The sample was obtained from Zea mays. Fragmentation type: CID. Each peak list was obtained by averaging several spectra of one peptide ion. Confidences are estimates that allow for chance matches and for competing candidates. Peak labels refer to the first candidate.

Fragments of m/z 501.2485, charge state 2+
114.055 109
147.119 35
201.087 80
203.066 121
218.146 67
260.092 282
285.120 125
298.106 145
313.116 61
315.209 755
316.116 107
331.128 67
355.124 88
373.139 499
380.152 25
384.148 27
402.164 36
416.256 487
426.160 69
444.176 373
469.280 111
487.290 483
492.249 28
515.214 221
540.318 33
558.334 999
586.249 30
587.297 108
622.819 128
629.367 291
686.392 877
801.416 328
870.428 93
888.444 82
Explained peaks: 147.119 (y1), 218.146 (y2), 315.209 (y3), 416.256 (y4), 487.290 (y5), 558.334 (y6), 629.367 (y7), 686.392 (y8), 801.416 (y9), 888.444 (y10), 114.055 (b1), 201.087 (b2), 316.116 (b3), 373.139 (b4), 444.176 (b5), 515.214 (b6), 586.249 (b7), 469.280 (y5-18), 540.318 (y6-18), 870.428 (y10-18), 298.106 (b3-18), 355.124 (b4-18), 426.160 (b5-18), 492.249 (p-18^2), 203.066 (internal SD), 260.092 (internal SDG), 331.128 (internal SDGA)
Call: [+42.0106]-ASDGAAATPAK
P(correct): 99%
Modified residues: acetylation on the N-terminus
Elemental formula: C41H68N12O17
Theoretical neutral mass: 1000.4825 Da
Matched intensity: 93%
Backbone bonds with an ion: 10 of 10
Order not fixed by the main ion series: none